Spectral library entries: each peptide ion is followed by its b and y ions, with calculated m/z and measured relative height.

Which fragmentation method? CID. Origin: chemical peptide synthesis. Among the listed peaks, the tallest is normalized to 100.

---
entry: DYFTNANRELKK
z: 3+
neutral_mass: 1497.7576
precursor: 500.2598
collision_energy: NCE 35
msms:
- [147.1128, 2, "y1"]
- [194.6496, 1, "y3²⁺"]
- [259.1708, 1, "y4²⁺"]
- [275.2078, 1, "y2"]
- [279.0975, 11, "b2"]
- [337.2214, 1, "y5²⁺"]
- [388.2918, 2, "y3"]
- [394.2429, 3, "y6²⁺"]
- [426.1660, 6, "b3"]
- [429.7614, 3, "y7²⁺"]
- [486.7829, 6, "y8²⁺"]
- [491.7225, 18, "b8²⁺"]
- [517.3344, 13, "y4"]
- [527.2136, 1, "b4"]
- [537.3067, 32, "y9²⁺"]
- [556.2438, 2, "b9²⁺"]
- [610.8409, 100, "y10²⁺"]
- [641.2566, 2, "b5"]
- [673.4355, 1, "y5"]
- [676.8333, 2, "b11²⁺"]
- [692.3726, 5, "y11²⁺"]
- [712.2937, 1, "b6"]
- [787.4785, 1, "y6"]
- [826.3366, 1, "b7"]
- [858.5156, 1, "y7"]
- [972.5585, 1, "y8"]
- [982.4377, 1, "b8"]
- [1111.4803, 1, "b9"]
- [1224.5643, 1, "b10"]

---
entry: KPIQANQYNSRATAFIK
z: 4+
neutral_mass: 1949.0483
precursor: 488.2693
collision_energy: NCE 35
msms:
- [147.1128, 1, "y1"]
- [170.1232, 1, "b3²⁺"]
- [204.1363, 1, "y3²⁺"]
- [226.1550, 10, "b2"]
- [234.1525, 5, "b4²⁺"]
- [239.6548, 1, "y4²⁺"]
- [260.1969, 1, "y2"]
- [269.6710, 2, "b5²⁺"]
- [290.1787, 1, "y5²⁺"]
- [298.5116, 2, "y8³⁺"]
- [326.6925, 13, "b6²⁺"]
- [339.2391, 10, "b3"]
- [390.7218, 39, "b7²⁺"]
- [390.8804, 39, "y10³⁺"]
- [403.7478, 3, "y7²⁺"]
- [407.2653, 3, "y3"]
- [433.5666, 13, "y11³⁺"]
- [447.2638, 15, "y8²⁺"]
- [457.9091, 6, "b12³⁺"]
- [467.2976, 16, "b4"]
- [471.5809, 27, "y12³⁺"]
- [472.2534, 15, "b8²⁺"]
- [478.3024, 12, "y4"]
- [495.2599, 7, "y13³⁺"]
- [504.2853, 86, "y9²⁺"]
- [515.2707, 2, "b14³⁺"]
- [529.2749, 2, "b9²⁺"]
- [537.9461, 18, "y14³⁺"]
- [538.3348, 18, "b5"]
- [564.2935, 11, "b15³⁺"]
- [575.6408, 19, "y15³⁺"]
- [579.3501, 6, "y5"]
- [585.8170, 100, "y10²⁺"]
- [649.8462, 52, "y11²⁺"]
- [650.3872, 52, "y6"]
- [650.8415, 14, "b11²⁺"]
- [652.3777, 8, "b6"]
- [706.8677, 12, "y12²⁺"]
- [742.3862, 6, "y13²⁺"]
- [772.4024, 1, "b14²⁺"]
- [780.4363, 5, "b7"]
- [806.4155, 1, "y14²⁺"]
- [806.4883, 1, "y7"]
- [845.9366, 1, "b15²⁺"]
- [893.5203, 1, "y8"]
- [911.4839, 1, "y16²⁺"]

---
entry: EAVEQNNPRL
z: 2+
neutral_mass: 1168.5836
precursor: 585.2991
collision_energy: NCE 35
msms:
- [201.0870, 5, "b2"]
- [288.2030, 6, "y2"]
- [300.1554, 5, "b3"]
- [307.1745, 1, "y5²⁺"]
- [371.2037, 4, "y6²⁺"]
- [385.2558, 100, "y3"]
- [429.1980, 5, "b4"]
- [435.7250, 15, "y7²⁺"]
- [485.2592, 33, "y8²⁺"]
- [499.2987, 30, "y4"]
- [519.7518, 16, "b9²⁺"]
- [520.7778, 4, "y9²⁺"]
- [557.2566, 5, "b5"]
- [613.3416, 40, "y5"]
- [671.2995, 4, "b6"]
- [741.4002, 38, "y6"]
- [785.3424, 12, "b7"]
- [870.4428, 32, "y7"]
- [882.3952, 1, "b8"]
- [969.5112, 6, "y8"]
- [1038.4963, 1, "b9"]
- [1040.5483, 1, "y9"]

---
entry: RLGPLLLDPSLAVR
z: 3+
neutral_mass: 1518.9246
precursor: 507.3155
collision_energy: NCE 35
msms:
- [164.1106, 1, "b3²⁺"]
- [173.1159, 1, "y3²⁺"]
- [175.1190, 2, "y1"]
- [212.6370, 1, "b4²⁺"]
- [269.1790, 1, "b5²⁺"]
- [270.1924, 1, "b2"]
- [273.1739, 1, "y5²⁺"]
- [274.1874, 3, "y2"]
- [321.7003, 64, "y6²⁺"]
- [325.7210, 9, "b6²⁺"]
- [327.2139, 1, "b3"]
- [345.2245, 7, "y3"]
- [379.2138, 26, "y7²⁺"]
- [382.2631, 63, "b7²⁺"]
- [424.2667, 1, "b4"]
- [435.7558, 13, "y8²⁺"]
- [439.7766, 100, "b8²⁺"]
- [458.3085, 3, "y4"]
- [488.3029, 7, "b9²⁺"]
- [492.2979, 4, "y9²⁺"]
- [531.8190, 4, "b10²⁺"]
- [537.3508, 9, "b5"]
- [545.3406, 5, "y5"]
- [588.3610, 9, "b11²⁺"]
- [597.3663, 1, "y11²⁺"]
- [623.8795, 13, "b12²⁺"]
- [642.3933, 63, "y6"]
- [650.4348, 34, "b6"]
- [673.4138, 9, "b13²⁺"]
- [757.4203, 32, "y7"]
- [763.5189, 11, "b7"]
- [870.5043, 4, "y8"]
- [878.5458, 21, "b8"]
- [983.5884, 1, "y9"]
- [1062.6306, 1, "b10"]
- [1096.6725, 1, "y10"]
- [1246.7518, 1, "b12"]

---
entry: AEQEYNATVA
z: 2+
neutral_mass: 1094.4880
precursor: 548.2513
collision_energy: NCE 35
msms:
- [189.1234, 18, "y2"]
- [201.0870, 27, "b2"]
- [290.1711, 14, "y3"]
- [329.1456, 6, "b3"]
- [361.2082, 33, "y4"]
- [458.1881, 30, "b4"]
- [475.2511, 90, "y5"]
- [621.2515, 100, "b5"]
- [638.3144, 23, "y6"]
- [735.2944, 53, "b6"]
- [767.3570, 7, "y7"]
- [806.3315, 29, "b7"]
- [895.4156, 5, "y8"]
- [907.3792, 41, "b8"]
- [1006.4476, 5, "b9"]
- [1024.4581, 1, "y9"]

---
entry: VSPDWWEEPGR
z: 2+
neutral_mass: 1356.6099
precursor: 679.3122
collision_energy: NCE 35
msms:
- [232.1404, 1, "y2"]
- [284.1605, 1, "b3"]
- [294.1428, 1, "y5²⁺"]
- [329.1932, 6, "y3"]
- [387.1825, 1, "y6²⁺"]
- [399.1874, 1, "b4"]
- [458.2358, 5, "y4"]
- [480.2221, 1, "y7²⁺"]
- [537.7356, 1, "y8²⁺"]
- [585.2667, 4, "b5"]
- [586.2620, 100, "y9²⁺"]
- [629.7780, 6, "y10²⁺"]
- [771.3461, 3, "b6"]
- [773.3577, 8, "y6"]
- [900.3887, 3, "b7"]
- [959.4370, 3, "y7"]
- [1029.4313, 5, "b8"]
- [1074.4640, 1, "y8"]
- [1126.4840, 1, "b9"]
- [1171.5167, 5, "y9"]
- [1183.5055, 1, "b10"]
- [1258.5487, 1, "y10"]

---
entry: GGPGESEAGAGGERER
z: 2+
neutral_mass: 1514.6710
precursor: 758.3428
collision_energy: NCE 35
msms:
- [269.1244, 3, "b4"]
- [304.1616, 11, "y2"]
- [398.1670, 7, "b5"]
- [416.2070, 3, "y8²⁺"]
- [451.7256, 33, "y9²⁺"]
- [460.2627, 25, "y3"]
- [485.1991, 2, "b6"]
- [516.2469, 7, "y10²⁺"]
- [559.7629, 100, "y11²⁺"]
- [589.3052, 2, "y4"]
- [614.2416, 10, "b7"]
- [624.2842, 6, "y12²⁺"]
- [646.3267, 5, "y5"]
- [652.7949, 7, "y13²⁺"]
- [671.2869, 14, "b15²⁺"]
- [685.2787, 7, "b8"]
- [701.3213, 41, "y14²⁺"]
- [703.3482, 11, "y6"]
- [729.8320, 10, "y15²⁺"]
- [742.3002, 3, "b9"]
- [774.3853, 4, "y7"]
- [813.3373, 7, "b10"]
- [831.4067, 11, "y8"]
- [870.3588, 1, "b11"]
- [902.4438, 45, "y9"]
- [927.3802, 1, "b12"]
- [1031.4865, 3, "y10"]
- [1056.4229, 12, "b13"]
- [1118.5184, 7, "y11"]
- [1212.5239, 12, "b14"]
- [1247.5610, 1, "y12"]
- [1304.5825, 3, "y13"]
- [1341.5665, 41, "b15"]

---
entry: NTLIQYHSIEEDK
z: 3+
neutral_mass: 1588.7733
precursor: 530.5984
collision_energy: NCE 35
msms:
- [196.0948, 1, "y3²⁺"]
- [216.0979, 8, "b2"]
- [262.1397, 6, "y2"]
- [317.1581, 1, "y5²⁺"]
- [329.1819, 4, "b3"]
- [391.1823, 1, "y3"]
- [429.2036, 2, "y7²⁺"]
- [435.7271, 1, "b7²⁺"]
- [442.2660, 2, "b4"]
- [479.2431, 1, "b8²⁺"]
- [510.7353, 6, "y8²⁺"]
- [520.2249, 2, "y4"]
- [535.7851, 1, "b9²⁺"]
- [570.3246, 1, "b5"]
- [574.7646, 12, "y9²⁺"]
- [600.3064, 1, "b10²⁺"]
- [631.3066, 67, "y10²⁺"]
- [633.3090, 3, "y5"]
- [664.8277, 3, "b11²⁺"]
- [687.8486, 100, "y11²⁺"]
- [720.3410, 3, "y6"]
- [722.3412, 2, "b12²⁺"]
- [733.3879, 1, "b6"]
- [738.3724, 5, "y12²⁺"]
- [857.4000, 1, "y7"]
- [870.4468, 1, "b7"]
- [1020.4633, 1, "y8"]
- [1261.6060, 1, "y10"]

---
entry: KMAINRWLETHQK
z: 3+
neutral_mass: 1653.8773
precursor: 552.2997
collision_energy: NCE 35
msms:
- [166.0936, 1, "b3²⁺"]
- [257.1426, 1, "y4²⁺"]
- [260.1427, 1, "b2"]
- [275.1714, 1, "y2"]
- [331.1798, 1, "b3"]
- [357.7076, 1, "b6²⁺"]
- [378.2060, 1, "y6²⁺"]
- [412.2303, 1, "y3"]
- [444.2639, 1, "b4"]
- [450.7473, 1, "b7²⁺"]
- [471.2456, 1, "y7²⁺"]
- [507.2893, 1, "b8²⁺"]
- [513.2780, 4, "y4"]
- [558.3068, 1, "b5"]
- [606.3176, 4, "y9²⁺"]
- [622.3344, 1, "b10²⁺"]
- [642.3206, 2, "y5"]
- [662.8597, 9, "y10²⁺"]
- [690.8639, 10, "b11²⁺"]
- [698.3782, 47, "y11²⁺"]
- [714.4080, 1, "b6"]
- [755.4046, 22, "y6"]
- [763.8984, 100, "y12²⁺"]
- [900.4872, 1, "b7"]
- [941.4839, 1, "y7"]
- [1013.5713, 1, "b8"]
- [1097.5851, 1, "y8"]
- [1142.6139, 1, "b9"]
- [1211.6279, 1, "y9"]
- [1243.6616, 1, "b10"]
- [1380.7205, 1, "b11"]

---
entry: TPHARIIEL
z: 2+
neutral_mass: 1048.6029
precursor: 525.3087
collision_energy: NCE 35
msms:
- [199.1077, 1, "b2"]
- [204.1055, 1, "b4²⁺"]
- [261.1445, 1, "y2"]
- [282.1561, 1, "b5²⁺"]
- [322.2105, 1, "y5²⁺"]
- [336.1666, 1, "b3"]
- [338.6981, 1, "b6²⁺"]
- [374.2286, 1, "y3"]
- [395.2401, 1, "b7²⁺"]
- [407.2037, 1, "b4"]
- [426.2585, 100, "y7²⁺"]
- [459.7614, 7, "b8²⁺"]
- [474.7849, 2, "y8²⁺"]
- [487.3126, 1, "y4"]
- [563.3049, 1, "b5"]
- [643.4138, 1, "y5"]
- [676.3889, 1, "b6"]
- [714.4509, 2, "y6"]
- [789.4730, 2, "b7"]
- [851.5098, 2, "y7"]
- [918.5156, 1, "b8"]
- [948.5625, 1, "y8"]